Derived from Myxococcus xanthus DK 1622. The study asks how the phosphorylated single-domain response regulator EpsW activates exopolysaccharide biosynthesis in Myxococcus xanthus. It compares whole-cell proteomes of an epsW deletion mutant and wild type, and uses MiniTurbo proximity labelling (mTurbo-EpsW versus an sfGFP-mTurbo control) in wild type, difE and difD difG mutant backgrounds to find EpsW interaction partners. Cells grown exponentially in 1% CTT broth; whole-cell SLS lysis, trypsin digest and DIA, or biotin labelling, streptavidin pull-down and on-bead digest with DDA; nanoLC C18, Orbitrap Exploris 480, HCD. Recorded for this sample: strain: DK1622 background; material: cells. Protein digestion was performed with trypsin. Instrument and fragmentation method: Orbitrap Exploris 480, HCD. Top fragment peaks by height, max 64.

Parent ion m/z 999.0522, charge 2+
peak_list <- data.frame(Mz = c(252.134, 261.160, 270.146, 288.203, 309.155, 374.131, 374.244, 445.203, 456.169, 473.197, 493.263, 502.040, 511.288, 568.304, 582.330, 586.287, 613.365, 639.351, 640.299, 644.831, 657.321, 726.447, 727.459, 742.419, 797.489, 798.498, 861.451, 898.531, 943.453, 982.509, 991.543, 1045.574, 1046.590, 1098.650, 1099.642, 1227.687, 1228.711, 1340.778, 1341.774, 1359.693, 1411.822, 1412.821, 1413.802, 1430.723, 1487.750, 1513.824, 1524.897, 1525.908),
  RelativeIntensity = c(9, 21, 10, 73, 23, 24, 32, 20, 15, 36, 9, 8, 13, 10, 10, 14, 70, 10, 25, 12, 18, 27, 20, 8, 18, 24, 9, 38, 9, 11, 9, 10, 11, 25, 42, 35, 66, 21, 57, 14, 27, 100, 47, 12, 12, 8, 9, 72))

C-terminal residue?
The residue is arginine (R).

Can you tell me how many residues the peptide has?
It contains 19 residues.

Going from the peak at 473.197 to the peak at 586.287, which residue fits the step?
Gap of 113.090 observed, consistent with residue mass 113.084 for leucine or isoleucine (L/I).

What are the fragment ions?
288.203 (y2), 374.131 (b4), 445.203 (a5), 456.169 (b5-NH3), 473.197 (b5), 586.287 (b6), 613.365 (y5), 640.299 (b7-NH3), 657.321 (b7), 726.447 (y6), 797.489 (y7), 898.531 (y8), 1098.650 (y10), 1227.687 (y11), 1340.778 (y12), 1411.822 (y13), 1524.897 (y14)

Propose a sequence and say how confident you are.
NSDGVIALETVTALPIDLR
Estimated confidence: 99%